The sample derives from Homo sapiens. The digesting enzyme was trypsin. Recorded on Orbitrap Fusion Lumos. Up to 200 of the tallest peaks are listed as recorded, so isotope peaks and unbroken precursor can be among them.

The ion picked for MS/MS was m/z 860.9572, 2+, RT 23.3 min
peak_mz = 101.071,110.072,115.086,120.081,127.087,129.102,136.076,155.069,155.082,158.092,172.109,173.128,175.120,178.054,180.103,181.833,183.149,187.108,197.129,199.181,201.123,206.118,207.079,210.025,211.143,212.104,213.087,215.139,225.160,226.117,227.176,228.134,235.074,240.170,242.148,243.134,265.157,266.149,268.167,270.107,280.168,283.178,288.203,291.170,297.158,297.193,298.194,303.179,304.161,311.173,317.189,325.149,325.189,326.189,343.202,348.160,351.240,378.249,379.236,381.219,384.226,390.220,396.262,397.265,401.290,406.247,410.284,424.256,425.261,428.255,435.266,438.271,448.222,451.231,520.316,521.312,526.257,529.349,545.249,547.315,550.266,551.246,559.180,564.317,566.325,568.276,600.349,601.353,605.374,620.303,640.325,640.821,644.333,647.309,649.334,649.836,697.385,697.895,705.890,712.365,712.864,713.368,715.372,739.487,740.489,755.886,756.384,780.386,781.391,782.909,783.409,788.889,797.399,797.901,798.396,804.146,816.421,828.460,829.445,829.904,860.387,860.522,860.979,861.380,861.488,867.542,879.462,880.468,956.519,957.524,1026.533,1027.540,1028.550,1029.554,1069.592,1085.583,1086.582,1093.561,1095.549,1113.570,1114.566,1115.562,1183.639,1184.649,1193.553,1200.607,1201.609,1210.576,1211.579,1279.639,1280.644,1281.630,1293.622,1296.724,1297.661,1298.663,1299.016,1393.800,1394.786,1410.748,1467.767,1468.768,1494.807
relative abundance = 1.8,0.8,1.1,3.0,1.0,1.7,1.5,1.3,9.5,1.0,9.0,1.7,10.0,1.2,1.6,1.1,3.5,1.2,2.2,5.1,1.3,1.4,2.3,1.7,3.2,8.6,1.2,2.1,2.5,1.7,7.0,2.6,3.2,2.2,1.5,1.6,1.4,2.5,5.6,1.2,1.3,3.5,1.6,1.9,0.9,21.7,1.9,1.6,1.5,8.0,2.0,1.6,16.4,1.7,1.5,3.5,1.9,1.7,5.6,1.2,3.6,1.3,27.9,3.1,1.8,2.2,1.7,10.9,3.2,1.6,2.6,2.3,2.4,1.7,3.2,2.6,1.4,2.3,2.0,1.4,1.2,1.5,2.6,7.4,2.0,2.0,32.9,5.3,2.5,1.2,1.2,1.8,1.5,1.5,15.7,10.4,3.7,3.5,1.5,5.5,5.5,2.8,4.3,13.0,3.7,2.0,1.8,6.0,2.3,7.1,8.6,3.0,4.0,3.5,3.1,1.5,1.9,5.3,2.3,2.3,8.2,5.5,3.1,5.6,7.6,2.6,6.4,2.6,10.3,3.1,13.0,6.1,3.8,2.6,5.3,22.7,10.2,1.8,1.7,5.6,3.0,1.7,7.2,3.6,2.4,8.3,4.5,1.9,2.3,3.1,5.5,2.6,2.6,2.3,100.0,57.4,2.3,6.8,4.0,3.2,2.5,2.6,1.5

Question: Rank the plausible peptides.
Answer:
#1 VGPGLPDGC[Carbamidomethyl]Q[Deamidated]PLQLLR: 0.85

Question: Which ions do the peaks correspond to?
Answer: {"175.120": "y(1)", "288.203": "y(2)", "401.290": "y(3)", "529.349": "y(4)", "739.487": "y(6)", "1085.583": "y(9)", "1200.607": "y(10)", "1297.661": "y(11)", "649.334": "y(11)++", "1410.748": "y(12)", "1467.767": "y(13)", "782.909": "y(14)++", "311.173": "b(4)", "424.256": "b(5)", "521.312": "b(6)", "158.092": "y(1)-NH3", "1279.639": "y(11)-H2O", "1280.644": "y(11)-NH3", "640.325": "y(11)-H2O++", "640.821": "y(11)-NH3++", "406.247": "b(5)-H2O", "129.102": "a(2)", "283.178": "a(4)", "396.262": "a(5)", "212.104": "int GPG", "268.167": "int PGL", "325.189": "int GPGL", "559.180": "int PDGC[Carbamidomethyl]Q[Deamidated]", "101.071": "Imm-Q", "326.189": "int GPGL iso1", "397.265": "a(5) iso1", "425.261": "b(5) iso1", "649.836": "y(11)++ iso1", "740.489": "y(6) iso1", "783.409": "y(14)++ iso1", "1086.582": "y(9) iso1", "1201.609": "y(10) iso1", "1298.663": "y(11) iso1", "1468.768": "y(13) iso1"}

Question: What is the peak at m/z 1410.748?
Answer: The signal at m/z 1410.748 is annotated y(12): the last 12 residues (LPDGCQPLQLLR), charge 1+.